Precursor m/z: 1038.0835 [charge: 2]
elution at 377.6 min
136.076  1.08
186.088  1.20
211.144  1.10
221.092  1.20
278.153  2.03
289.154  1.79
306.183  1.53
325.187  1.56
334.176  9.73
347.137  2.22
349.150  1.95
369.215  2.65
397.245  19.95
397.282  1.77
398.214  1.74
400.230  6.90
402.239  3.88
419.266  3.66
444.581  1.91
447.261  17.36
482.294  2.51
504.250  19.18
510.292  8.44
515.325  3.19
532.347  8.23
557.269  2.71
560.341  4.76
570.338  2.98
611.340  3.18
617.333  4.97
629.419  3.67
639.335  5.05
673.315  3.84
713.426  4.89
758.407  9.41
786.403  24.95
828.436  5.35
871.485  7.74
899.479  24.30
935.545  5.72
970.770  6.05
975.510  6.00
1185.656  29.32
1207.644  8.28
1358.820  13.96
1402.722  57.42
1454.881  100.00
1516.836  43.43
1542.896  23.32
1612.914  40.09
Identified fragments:
278.153 → y2+ +MK
504.250 → y4+ +PE
617.333 → y5+ +I
1402.722 → y12+
758.407 → y13++ +L
871.485 → y15++ +IL
221.092 → b2+ +YG
334.176 → b3+ +I
447.261 → b4+ +I
560.341 → b5+ +L
306.183 → a3+
419.266 → a4+
532.347 → a5+
397.282 → int(GIIL)
510.292 → int(PEGLI)
639.335 → int(PEGLIE)
136.076 → Imm-Y
Candidate: YGIILLPEGLIEFIPEMK (strong, 90%)
Theoretical neutral mass: 2074.1424 Da
Precursor error: +4.8 ppm
Intensity explained: 29%
Backbone bonds with an ion: 8 of 17
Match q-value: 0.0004
Source protein: Probable ATP-dependent 6-phosphofructokinase (BN1205_090400, B6KFH7)
Protein positions: 459-476
Measured neutral mass: 2074.152 Da
Order taken from the database: Y1-G2, P7-F13, P15-E16, M17-K18

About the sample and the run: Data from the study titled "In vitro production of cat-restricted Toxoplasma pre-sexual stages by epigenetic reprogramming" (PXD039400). The study covers Homo sapiens and Toxoplasma gondii RH. Conditions of this sample: strain: RH AP2XII-1 mAID / AP2XI-2 mAID; material: infected human foreskin fibroblast cells; genotype: AP2XII-1 and AP2XI-2 conditional double knockdown (auxin-inducible degron); treatment: indole-3-acetic acid (AP2 depletion); time: 48 h; medium: DMEM with 10% fetal bovine serum. The peptides result from digestion with trypsin. Spectrometer: Q Exactive HF.